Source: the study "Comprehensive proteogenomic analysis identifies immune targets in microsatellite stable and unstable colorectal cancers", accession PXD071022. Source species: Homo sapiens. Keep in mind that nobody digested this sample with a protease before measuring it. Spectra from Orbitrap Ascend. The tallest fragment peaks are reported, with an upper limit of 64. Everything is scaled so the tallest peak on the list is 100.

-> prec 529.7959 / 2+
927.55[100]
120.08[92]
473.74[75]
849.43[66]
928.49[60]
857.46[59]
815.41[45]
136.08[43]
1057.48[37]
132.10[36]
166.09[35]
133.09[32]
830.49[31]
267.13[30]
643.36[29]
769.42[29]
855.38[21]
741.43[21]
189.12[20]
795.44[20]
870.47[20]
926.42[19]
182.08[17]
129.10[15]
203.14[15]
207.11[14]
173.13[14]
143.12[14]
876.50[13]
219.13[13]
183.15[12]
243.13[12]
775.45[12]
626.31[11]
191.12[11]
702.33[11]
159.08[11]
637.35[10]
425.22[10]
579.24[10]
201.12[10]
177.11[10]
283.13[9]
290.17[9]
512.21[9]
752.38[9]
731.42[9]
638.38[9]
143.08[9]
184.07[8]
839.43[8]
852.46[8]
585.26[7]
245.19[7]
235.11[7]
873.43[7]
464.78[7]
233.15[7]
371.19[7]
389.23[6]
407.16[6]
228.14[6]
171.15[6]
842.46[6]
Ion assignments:
y1	132.10
y2	189.12
y3	290.17
y6	731.42
y7	830.49
y8	927.55
b6	769.42
b7	870.47
b7-H2O	852.46
a6	741.43
internal-PVRWV	638.38
Call: MPVRWVTGL (99%)
Modified residues: none; Elemental formula: C49H79N13O11S; Error: +2.8 ppm; Explained intensity: 22%; Backbone bonds with an ion: 6 of 8; Protein match: Up-regulator of cell proliferation (URGCP, Q8TCY9); Location: 670-678; Neutral mass: 1057.577 Da; Order not fixed by the main ion series: R4-V6